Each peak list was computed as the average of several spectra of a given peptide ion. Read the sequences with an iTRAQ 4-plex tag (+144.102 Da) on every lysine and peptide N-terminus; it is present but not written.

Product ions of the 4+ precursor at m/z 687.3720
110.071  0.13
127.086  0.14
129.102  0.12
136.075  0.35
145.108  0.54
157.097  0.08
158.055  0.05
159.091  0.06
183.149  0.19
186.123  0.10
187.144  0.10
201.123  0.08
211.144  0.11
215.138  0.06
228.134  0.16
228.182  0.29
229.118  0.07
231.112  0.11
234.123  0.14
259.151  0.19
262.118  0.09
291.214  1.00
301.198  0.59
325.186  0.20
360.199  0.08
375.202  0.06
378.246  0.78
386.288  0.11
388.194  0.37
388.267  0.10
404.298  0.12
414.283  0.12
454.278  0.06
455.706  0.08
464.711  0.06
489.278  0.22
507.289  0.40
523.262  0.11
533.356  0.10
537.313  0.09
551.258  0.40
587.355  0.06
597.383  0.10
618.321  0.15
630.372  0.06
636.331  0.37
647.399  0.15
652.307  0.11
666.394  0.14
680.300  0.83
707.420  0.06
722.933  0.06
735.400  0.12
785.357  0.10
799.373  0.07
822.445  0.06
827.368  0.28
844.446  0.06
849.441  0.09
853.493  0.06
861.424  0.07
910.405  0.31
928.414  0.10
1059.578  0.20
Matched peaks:
Y immonium 136.075
intact tag 145.108
int(PI-CO) 183.149
int(TL-CO) 187.144
int(VE-CO) 201.123
int(PI) 211.144
int(TL) 215.138
int(LN) 228.134
int(VE) 229.118
int(NF-CO) 234.123
b1 259.151
int(NF) 262.118
y1 291.214
int(PIN) 325.186
a2 360.199
int(LNF) 375.202
y2 378.246
int(LK) 386.288
b2 388.194
y3-H2O 489.278
y3 507.289
a3 523.262
int(FLK) 533.356
b3 551.258
int(KPIN) 597.383
y4-H2O 618.321
y4 636.331
int(NFLK) 647.399
a4 652.307
y9++ 666.394
b4 680.300
y10++ 722.933
y5 735.400
a5 799.373
b5 827.368
b11++ 844.446
y6 849.441
y12++ 853.493
b6-H2O 910.405
b6 928.414
y8 1059.578
Sequences that fit:
  NEYEFTLNFLKPINVEESK	very high, 99%
Chemical formula: C118[13C]9H196N27[15N]3O37

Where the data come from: Organism(s): Plasmodium falciparum. Fragmentation type: HCD.